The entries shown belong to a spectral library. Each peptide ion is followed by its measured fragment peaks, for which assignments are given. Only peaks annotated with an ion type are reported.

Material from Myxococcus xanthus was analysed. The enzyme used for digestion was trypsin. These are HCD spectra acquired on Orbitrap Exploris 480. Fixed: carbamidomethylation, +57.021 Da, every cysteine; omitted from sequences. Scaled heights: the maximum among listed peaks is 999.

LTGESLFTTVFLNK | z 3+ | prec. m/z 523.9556
256.093 [129] int GES-H2O
261.156 [723] y2
274.103 [236] int GES
284.159 [126] int TTV-H2O
288.118 [176] int TGE
302.171 [45] int TTV
348.192 [142] int SLF
374.240 [384] y3
375.151 [69] int TGES
375.202 [53] int FLN
383.192 [92] b4-H2O
401.204 [101] b4
449.240 [72] int SLFT
460.242 [73] a5
470.224 [214] b5-H2O
476.270 [89] y8-H2O²⁺
488.238 [216] b5
521.308 [999] y4
573.326 [110] a6
583.310 [235] b6-H2O
601.321 [187] b6
620.377 [519] y5
721.424 [579] y6
730.374 [82] b7-H2O
748.386 [57] b7
805.443 [67] y7-NH3
822.470 [538] y7
831.427 [72] b8-H2O
951.531 [207] y8-H2O
969.544 [137] y8
1151.644 [70] y10-H2O
Confidence: confident, 99%

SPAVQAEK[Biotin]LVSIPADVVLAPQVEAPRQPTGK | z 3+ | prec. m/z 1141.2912
256.129 [204] b3
284.124 [251] int PAD
327.201 [96] a4
355.197 [230] b4
383.192 [246] int PADV
482.262 [256] int PADVV
519.257 [69] b8²⁺
554.295 [106] b6
595.345 [136] int PADVVL
625.333 [68] b10²⁺
654.357 [682] y12²⁺
659.851 [98] b11-H2O²⁺
660.352 [106] b11-H2O²⁺ 13C
683.339 [110] b7
689.876 [155] y13²⁺
690.376 [201] y13²⁺ 13C
716.385 [74] b12-H2O²⁺
716.887 [98] b12-H2O²⁺ 13C
746.416 [97] y14²⁺
783.446 [171] y7
795.950 [63] y15²⁺
854.481 [140] y8
983.526 [128] y9
987.044 [395] y19²⁺
987.545 [622] y19²⁺ 13C
1037.510 [147] b8
1136.625 [168] y22²⁺
1150.597 [159] b9
1249.667 [263] b10
1307.707 [999] y12
1318.687 [98] b11-H2O
1319.697 [111] b11-H2O 13C
1378.742 [307] y13
1431.771 [313] b12-H2O
1449.774 [167] b12
1450.781 [259] b12 13C
1491.820 [183] y14
1492.819 [200] y14 13C
1590.901 [85] y15
1591.901 [96] y15 13C
Confidence: fairly confident, 85%

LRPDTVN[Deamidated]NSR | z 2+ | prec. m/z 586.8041
253.166 [999] b2-NH3
262.151 [685] y2
270.192 [489] b2
359.165 [49] y3-NH3
376.194 [789] y3
443.210 [32] y8-H2O²⁺
452.213 [226] y8²⁺
474.196 [56] y4-NH3
482.272 [556] b4
491.221 [184] y4
521.751 [70] y9-NH3²⁺
530.262 [51] y9²⁺
577.800 [249] precursor-H2O²⁺
583.318 [61] b5
654.390 [33] a6
682.385 [117] b6
691.338 [463] y6
797.415 [625] b7
886.392 [47] y8-NH3
903.418 [994] y8
911.458 [504] b8
970.496 [24] a9
980.477 [37] b9-H2O
998.487 [49] b9
Confidence: confident, 98%

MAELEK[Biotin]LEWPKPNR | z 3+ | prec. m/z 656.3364
306.185 [152] y5²⁺
332.127 [531] b3
386.215 [601] y3
399.225 [279] y6²⁺
445.208 [99] b4
463.743 [92] y7²⁺
520.285 [245] y8²⁺
545.962 [152] y11³⁺
546.295 [188] y11³⁺ 13C
597.308 [276] int LEK[Biotin]
611.363 [999] y5
612.649 [112] y13³⁺
612.985 [149] y13³⁺ 13C
697.374 [478] y9²⁺
752.888 [256] y10-H2O²⁺
761.895 [521] y10²⁺
797.441 [447] y6
818.436 [809] y11²⁺
873.957 [179] y12-H2O²⁺
874.448 [267] y12-NH3²⁺
882.958 [716] y12²⁺
918.480 [588] y13²⁺
926.483 [282] y7
1039.560 [236] y8
Confidence: fairly confident, 90%